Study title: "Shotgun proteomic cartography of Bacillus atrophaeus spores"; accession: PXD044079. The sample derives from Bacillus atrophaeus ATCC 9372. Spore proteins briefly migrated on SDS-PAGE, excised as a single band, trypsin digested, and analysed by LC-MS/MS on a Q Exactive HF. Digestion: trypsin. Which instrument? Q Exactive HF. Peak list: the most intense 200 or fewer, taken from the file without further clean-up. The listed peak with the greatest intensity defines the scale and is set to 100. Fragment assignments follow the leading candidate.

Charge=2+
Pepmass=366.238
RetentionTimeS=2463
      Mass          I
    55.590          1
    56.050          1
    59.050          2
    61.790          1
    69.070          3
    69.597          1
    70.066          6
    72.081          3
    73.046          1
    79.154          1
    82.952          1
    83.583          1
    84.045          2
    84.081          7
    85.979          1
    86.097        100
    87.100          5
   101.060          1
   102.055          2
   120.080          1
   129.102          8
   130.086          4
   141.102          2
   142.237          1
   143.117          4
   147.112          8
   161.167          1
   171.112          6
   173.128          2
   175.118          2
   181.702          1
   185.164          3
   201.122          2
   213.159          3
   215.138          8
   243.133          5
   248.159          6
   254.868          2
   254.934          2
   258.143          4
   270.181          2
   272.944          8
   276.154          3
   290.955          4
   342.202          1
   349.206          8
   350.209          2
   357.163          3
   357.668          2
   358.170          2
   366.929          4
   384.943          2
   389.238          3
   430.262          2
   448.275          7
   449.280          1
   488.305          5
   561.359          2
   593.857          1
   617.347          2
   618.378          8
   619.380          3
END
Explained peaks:
147.112  y1+
248.159  y2+
349.206  y3+
448.275  y4+
561.359  y5+
618.378  y6+
171.112  b2+
129.102  y1-H2O+
130.086  y1-NH3+
430.262  y4-H2O+
143.117  a2+
173.128  int(VT-CO)
185.164  int(IV-CO)
201.122  int(VT)
213.159  int(IV)
270.181  int(GIV)
72.081  imm(V)
84.081  imm(K-NH3)
86.097  imm(L/I)
87.100  imm(L/I) isotope
350.209  y3+ isotope
449.280  y4+ isotope
619.380  y6+ isotope
Match: LGIVTTK
Estimated probability: 0.99
PTMs: none; Explained intensity: 67%; Bonds covered: 6 of 6; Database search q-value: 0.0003; Order not shown by the fragments: none